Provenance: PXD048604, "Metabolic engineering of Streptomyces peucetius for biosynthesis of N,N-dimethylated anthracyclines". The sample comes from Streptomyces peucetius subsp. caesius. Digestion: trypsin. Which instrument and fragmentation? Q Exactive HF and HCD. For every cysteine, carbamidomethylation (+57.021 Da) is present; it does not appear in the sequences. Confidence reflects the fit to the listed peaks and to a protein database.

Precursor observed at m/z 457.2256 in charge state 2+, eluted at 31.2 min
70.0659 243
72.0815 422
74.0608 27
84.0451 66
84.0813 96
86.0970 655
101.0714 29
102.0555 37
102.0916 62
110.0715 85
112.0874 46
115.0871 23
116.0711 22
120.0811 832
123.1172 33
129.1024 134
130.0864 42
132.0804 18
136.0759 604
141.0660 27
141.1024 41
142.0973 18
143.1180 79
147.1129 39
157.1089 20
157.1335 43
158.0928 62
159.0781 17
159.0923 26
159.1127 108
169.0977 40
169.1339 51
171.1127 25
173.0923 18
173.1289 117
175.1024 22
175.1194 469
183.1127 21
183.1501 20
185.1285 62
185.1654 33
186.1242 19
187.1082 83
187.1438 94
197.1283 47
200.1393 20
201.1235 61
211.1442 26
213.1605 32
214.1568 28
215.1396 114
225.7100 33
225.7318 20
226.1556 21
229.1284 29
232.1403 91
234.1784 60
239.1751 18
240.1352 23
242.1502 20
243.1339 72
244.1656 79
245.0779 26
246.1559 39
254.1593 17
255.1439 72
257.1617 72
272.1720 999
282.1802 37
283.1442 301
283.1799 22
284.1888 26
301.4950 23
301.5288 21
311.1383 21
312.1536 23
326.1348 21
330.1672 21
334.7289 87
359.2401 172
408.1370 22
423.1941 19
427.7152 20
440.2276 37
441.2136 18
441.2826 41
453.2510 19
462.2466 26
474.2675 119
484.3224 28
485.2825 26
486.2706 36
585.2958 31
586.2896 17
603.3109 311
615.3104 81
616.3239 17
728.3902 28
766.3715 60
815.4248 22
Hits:
1. FYEDIAR | likely
2. FYEDLAR | unlikely
Precursor neutral mass: 912.437 Da
Peak labels for the first candidate: 120.0811 -> Imm-F | 86.0970 -> Imm-L/I | 136.0759 -> Imm-Y | 175.1194 -> y1 | 603.3109 -> y5 | 283.1442 -> a2 | 359.2401 -> y3 | 474.2675 -> y4 | 84.0451 -> Imm-E-H2O | 185.1285 -> IA internal | 158.0928 -> y1-NH3 | 766.3715 -> y6 | 112.0874 -> Imm-R-NH3 | 157.1335 -> IA-CO internal | 246.1559 -> y2 | 102.0555 -> Imm-E | 585.2958 -> y5-H2O | 229.1284 -> y2-NH3 | 245.0779 -> ED internal | 408.1370 -> YED internal | 311.1383 -> b2 | 157.1089 -> y1-H2O | 586.2896 -> y5-NH3
Apparently also in the isolation window: VSIEVDPR (2+), giving 187.1082 -> b2 | 272.1720 -> y2 | 486.2706 -> y4 | 615.3104 -> y5 | 728.3902 -> y6 | 815.4248 -> y7